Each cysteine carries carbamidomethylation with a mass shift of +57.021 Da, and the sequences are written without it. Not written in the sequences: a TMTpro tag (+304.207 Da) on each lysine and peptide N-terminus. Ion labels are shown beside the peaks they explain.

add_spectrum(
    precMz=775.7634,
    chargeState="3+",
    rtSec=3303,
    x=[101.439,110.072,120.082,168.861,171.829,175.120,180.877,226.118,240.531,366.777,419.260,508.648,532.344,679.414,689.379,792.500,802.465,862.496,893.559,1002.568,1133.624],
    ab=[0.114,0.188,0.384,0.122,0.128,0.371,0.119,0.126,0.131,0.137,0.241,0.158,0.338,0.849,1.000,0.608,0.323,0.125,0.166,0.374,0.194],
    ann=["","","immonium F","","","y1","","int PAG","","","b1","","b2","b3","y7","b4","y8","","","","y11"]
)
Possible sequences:
1) NLFLTGNQMTVLPAGAFAR - confident, 99%
Molecular formula: C99[13C]7H170N26[15N]2O28S | Error: +2.1 ppm | Explained intensity: 72% | Bonds covered: 8 of 18 | Protein: Trophoblast glycoprotein (Tpbg, Q9Z0L0) | Location: 95-113 | Organism: Mus musculus | Observed mass: 2324.268 Da

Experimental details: Sample: Mus musculus. enzyme=trypsin. The mass spectrometer was Orbitrap Fusion Lumos.